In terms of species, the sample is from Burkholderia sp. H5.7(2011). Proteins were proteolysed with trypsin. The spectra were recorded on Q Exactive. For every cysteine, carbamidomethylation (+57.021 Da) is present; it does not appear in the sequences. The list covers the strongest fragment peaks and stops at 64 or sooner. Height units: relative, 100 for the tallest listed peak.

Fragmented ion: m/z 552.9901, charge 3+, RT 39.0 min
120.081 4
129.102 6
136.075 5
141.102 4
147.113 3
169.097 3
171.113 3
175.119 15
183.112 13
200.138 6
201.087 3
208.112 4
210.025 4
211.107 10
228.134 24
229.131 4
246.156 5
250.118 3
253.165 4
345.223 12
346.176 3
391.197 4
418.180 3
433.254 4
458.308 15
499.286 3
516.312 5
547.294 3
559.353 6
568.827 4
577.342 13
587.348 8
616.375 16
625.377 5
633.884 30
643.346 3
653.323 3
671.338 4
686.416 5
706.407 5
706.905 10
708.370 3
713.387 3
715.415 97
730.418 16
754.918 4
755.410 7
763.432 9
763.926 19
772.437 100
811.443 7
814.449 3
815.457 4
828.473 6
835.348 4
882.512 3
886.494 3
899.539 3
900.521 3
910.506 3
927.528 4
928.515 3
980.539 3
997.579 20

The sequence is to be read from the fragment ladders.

The precursor is at m/z 552.9901, its charge is 3+, and its neutral mass is 1655.948 Da.

y series, read from the C-terminus, starting from water plus a proton (19.018):
y1 175.119: +156.101 = R
y2 246.156: +71.037 = A
y3 345.223: +99.067 = V
y4 458.308: +113.085 = L/I
y5 559.353: +101.045 = T
y6 616.375: +57.022 = G
y7 730.418: +114.043 = N
y9 900.521: +170.103 = a gap that fits A + V, or G + L/I (order open)
y10 997.579: +97.058 = P
How far from the last y ion to MH+? 659.38 = a gap of unknown composition

The b series is read from the N-terminus and starts from a proton (1.007):
b2 228.134: +227.127 = a gap that fits A + R, or L/I + N, or Q + V (order open)
b3 391.197: +163.063 = Y
b? 828.473: +437.276 = a gap of unknown composition
b? 927.528: +99.055 = V

The complement of y 997.579 lies 269.19 from b 391.197: a gap that fits L/I + R (order open)
The complement of y 900.521 lies 71.03 from b 828.473: A

Combined: (227.127 Da)Y(269.19 Da)PAVNGTLVAR. These steps give only the mass of each gap. L is written for L/I.

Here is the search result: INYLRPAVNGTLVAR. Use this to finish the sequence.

227.127 = IN (calculated 227.127)
269.19 = LR (calculated 269.185)
Whole peptide: calculated 1655.947 Da, measured 1655.948.

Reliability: very high, 99%
Annotated peaks: 175.119 is y1, 246.156 is y2, 345.223 is y3, 458.308 is y4, 559.353 is y5, 616.375 is y6, 730.418 is y7, 900.521 is y9, 997.579 is y10, 499.286 is y10^2, 577.342 is y11^2, 633.884 is y12^2, 715.415 is y13^2, 772.437 is y14^2, 228.134 is b2, 391.197 is b3, 828.473 is b7, 927.528 is b8, 706.407 is b13^2, 229.131 is y2-NH3, 713.387 is y7-NH3, 882.512 is y9-H2O, 980.539 is y10-NH3, 568.827 is y11-NH3^2, 625.377 is y12-NH3^2, 706.905 is y13-NH3^2, 763.432 is y14-H2O^2, 763.926 is y14-NH3^2, 211.107 is b2-NH3, 811.443 is b7-NH3, 910.506 is b8-NH3, 200.138 is a2, 899.539 is a8, 141.102 is PA-CO internal, 169.097 is PA internal, 171.113 is AV internal, 433.254 is YLR internal, 547.294 is NYLR internal, 136.075 is Y immonium
Probable second peptide in the scan: EDKQAVVAEVAAQVAK, 3+, precursor 552.64. Ions: 147.113 is y1, 516.312 is y5, 587.348 is y6, 671.338 is b6, 686.416 is y7, 815.457 is y8, 886.494 is y9